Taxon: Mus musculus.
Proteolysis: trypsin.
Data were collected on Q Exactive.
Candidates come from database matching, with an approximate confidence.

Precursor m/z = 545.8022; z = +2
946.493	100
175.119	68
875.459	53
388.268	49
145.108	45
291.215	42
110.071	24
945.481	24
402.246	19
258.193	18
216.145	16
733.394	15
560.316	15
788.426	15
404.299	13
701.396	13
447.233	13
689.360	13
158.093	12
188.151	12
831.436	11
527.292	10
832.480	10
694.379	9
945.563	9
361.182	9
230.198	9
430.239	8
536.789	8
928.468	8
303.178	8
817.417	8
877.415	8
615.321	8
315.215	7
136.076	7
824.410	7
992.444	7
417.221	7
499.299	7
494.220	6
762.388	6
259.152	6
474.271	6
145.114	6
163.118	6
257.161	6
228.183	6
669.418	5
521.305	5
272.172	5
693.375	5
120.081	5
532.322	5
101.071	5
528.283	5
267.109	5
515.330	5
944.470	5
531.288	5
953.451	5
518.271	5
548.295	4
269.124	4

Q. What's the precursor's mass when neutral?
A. Applying (m/z − 1.00728) × 2 yields 1089.590 Da.

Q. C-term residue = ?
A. Arginine (R).

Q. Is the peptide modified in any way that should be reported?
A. Affirmative: an iTRAQ 4-plex tag on the N-terminus.

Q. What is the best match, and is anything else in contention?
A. (+144.10)-ASSGLEQVR
Confidence: 99%
Could also be: none close

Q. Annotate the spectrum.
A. {"imm(Q)": 101.07, "tag ion": 145.11, "y1-NH3": 158.09, "y1": 175.12, "a1": 188.15, "b1": 216.15, "y2-NH3": 257.16, "b2": 303.18, "y3": 402.25, "b4": 447.23, "y4": 531.29, "a5": 532.32, "b5": 560.32, "b6": 689.36, "y6": 701.40, "y7": 788.43, "b7": 817.42, "y8": 875.46}

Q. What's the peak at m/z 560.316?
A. What appears at m/z 560.316 is b5, namely the first 5 residues (ASSGL), charge 1+.